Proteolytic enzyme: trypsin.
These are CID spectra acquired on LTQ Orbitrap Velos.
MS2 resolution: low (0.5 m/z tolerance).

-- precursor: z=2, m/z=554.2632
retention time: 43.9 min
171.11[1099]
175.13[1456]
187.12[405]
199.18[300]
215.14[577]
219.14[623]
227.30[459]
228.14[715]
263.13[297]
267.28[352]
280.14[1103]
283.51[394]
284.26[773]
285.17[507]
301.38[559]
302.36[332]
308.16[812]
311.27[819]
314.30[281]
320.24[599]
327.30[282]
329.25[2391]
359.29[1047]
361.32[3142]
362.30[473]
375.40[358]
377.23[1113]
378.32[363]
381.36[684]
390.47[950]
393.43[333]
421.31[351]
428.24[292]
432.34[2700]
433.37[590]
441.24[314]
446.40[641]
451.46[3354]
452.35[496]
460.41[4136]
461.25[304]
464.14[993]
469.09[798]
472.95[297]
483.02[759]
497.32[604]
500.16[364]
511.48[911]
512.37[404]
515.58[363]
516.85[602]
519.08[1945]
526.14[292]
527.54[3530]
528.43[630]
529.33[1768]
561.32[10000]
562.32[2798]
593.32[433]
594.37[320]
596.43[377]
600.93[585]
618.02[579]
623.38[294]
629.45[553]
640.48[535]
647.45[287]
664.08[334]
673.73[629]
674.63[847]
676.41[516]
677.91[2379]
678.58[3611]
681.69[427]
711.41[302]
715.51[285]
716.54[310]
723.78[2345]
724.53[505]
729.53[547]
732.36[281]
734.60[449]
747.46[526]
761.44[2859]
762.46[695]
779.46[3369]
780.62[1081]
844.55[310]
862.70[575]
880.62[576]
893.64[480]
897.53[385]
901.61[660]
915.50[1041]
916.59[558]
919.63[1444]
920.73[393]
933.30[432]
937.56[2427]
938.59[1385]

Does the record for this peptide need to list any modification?
No.

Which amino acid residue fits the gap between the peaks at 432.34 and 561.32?
The interval measures 128.98 and matches glutamate (E), residue mass 129.04.

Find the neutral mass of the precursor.
Result 1106.512 Da; calc: (m/z − 1.00728) × 2.

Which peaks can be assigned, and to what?
175.13 -> y1; 228.14 -> b2; 311.27 -> b3-H2O; 329.25 -> b3; 390.47 -> y6++; 432.34 -> y3; 433.37 -> y3 M+1; 460.41 -> b4; 461.25 -> b4 M+1; 519.08 -> y8++; 529.33 -> b5-H2O; 561.32 -> y4; 562.32 -> y4 M+1; 676.41 -> b6; 761.44 -> y6-H2O; 779.46 -> y6; 780.62 -> y6 M+1; 915.50 -> b8-H2O; 916.59 -> b8-H2O M+1

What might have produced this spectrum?
ARTMSEQER
Certainty: 95%
Next best: n/a

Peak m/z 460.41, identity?
The annotation at m/z 460.41 is b4, which stands for the first 4 residues (ARTM), charge 1+.